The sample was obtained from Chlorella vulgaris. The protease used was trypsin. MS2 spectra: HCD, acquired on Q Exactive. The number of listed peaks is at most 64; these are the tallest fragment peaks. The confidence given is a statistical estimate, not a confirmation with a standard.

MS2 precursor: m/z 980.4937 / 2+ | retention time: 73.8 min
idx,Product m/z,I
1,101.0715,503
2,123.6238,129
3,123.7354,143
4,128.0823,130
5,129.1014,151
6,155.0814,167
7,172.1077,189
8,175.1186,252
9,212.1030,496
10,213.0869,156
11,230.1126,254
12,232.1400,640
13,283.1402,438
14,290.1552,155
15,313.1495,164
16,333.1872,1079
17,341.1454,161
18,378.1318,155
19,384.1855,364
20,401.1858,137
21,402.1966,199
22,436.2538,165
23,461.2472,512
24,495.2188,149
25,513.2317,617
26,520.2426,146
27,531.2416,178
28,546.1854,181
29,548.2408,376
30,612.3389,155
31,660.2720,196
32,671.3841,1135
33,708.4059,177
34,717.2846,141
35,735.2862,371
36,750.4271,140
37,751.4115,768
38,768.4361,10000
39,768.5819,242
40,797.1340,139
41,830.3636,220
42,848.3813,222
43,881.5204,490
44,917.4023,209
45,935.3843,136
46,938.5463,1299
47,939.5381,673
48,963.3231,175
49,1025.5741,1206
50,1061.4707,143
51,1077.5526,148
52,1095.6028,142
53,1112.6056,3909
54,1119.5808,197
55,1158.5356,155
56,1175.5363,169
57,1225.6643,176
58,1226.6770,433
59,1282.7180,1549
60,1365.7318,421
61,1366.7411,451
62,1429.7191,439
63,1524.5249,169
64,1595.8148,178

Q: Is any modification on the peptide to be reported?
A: Yes. On the peptide: oxidation on M6.

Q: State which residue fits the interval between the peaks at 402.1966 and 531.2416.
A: The observed gap, 129.0450, agrees with the residue mass of glutamate (E), 129.0426.

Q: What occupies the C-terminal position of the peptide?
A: Residue: arginine (R).

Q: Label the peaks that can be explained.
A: y1 +R = 175.1186, y2 +G = 232.1400, y3 +T = 333.1872, y4 +Q = 461.2472, y6 +PL = 671.3841, y7 +P = 768.4361, y8 +L = 881.5204, y9 +G = 938.5463, y10 +S = 1025.5741, y11 +S = 1112.6056, y13 +GI = 1282.7180, b4 = 402.1966, b5 +E = 531.2416, b8 +M[Oxidation]GI = 848.3813, y7-H2O = 750.4271, y7-NH3 = 751.4115, b2-H2O = 155.0814, b3-H2O = 283.1402, b4-H2O = 384.1855, b5-H2O = 513.2317, b6-H2O = 660.2720, b7-H2O = 717.2846, b8-H2O = 830.3636, b9-H2O = 917.4023, b12-NH3 = 1175.5363, internal TQ-H2O = 212.1030, internal TQ = 230.1126, internal TEM[Oxidation] = 378.1318, internal PPLQ = 436.2538, immonium Q = 101.0715

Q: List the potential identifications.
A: ATQTEM[Oxidation]GISSGLPPLQTGR, very high, 99%